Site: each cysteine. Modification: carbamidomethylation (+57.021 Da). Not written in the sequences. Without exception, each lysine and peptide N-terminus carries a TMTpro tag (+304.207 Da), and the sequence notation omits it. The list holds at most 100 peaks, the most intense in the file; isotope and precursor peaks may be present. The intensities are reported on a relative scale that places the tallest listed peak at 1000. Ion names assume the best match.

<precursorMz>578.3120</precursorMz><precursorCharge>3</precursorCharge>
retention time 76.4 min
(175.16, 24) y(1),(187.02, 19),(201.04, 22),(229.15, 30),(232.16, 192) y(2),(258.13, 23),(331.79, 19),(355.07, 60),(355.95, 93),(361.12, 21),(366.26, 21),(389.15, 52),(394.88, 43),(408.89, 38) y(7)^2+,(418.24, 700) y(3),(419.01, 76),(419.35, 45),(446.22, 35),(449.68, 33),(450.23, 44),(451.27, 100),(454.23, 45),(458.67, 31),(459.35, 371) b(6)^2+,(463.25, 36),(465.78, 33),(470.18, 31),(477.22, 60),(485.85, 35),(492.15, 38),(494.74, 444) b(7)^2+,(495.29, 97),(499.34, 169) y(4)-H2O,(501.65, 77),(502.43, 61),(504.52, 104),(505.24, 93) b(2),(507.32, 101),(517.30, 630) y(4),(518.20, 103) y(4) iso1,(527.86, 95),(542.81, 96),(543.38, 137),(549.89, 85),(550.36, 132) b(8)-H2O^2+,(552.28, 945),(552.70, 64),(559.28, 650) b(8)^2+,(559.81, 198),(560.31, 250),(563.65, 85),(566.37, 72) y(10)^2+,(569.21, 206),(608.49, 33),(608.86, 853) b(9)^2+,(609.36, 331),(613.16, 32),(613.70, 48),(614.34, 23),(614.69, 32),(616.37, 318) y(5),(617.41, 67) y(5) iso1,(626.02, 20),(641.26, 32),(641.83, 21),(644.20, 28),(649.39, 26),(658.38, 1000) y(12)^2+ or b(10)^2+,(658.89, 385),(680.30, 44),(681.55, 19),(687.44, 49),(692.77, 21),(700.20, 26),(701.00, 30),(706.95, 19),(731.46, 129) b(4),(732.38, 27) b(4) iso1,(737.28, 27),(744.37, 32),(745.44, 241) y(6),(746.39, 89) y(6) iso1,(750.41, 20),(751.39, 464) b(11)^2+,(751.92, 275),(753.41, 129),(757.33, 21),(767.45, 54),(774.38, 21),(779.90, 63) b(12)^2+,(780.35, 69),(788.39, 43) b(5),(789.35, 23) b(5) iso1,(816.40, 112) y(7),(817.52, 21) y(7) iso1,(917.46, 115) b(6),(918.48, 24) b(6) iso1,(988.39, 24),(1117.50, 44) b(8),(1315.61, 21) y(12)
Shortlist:
- LSPEGEAEVVWGR [0.99]
Calculated monoisotopic mass: 1731.9116 Da; Mass error: +1.5 ppm; Intensity explained: 57%; Bonds covered: 12 of 12; Precursor neutral mass: 1731.914 Da; Order taken from the database: none

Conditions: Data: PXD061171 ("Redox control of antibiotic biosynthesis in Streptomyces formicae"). The origin of the sample is Streptomyces formicae. Protease used: trypsin. These are CID spectra acquired on Orbitrap Eclipse. Expect fragment mass errors of up to 0.5 m/z.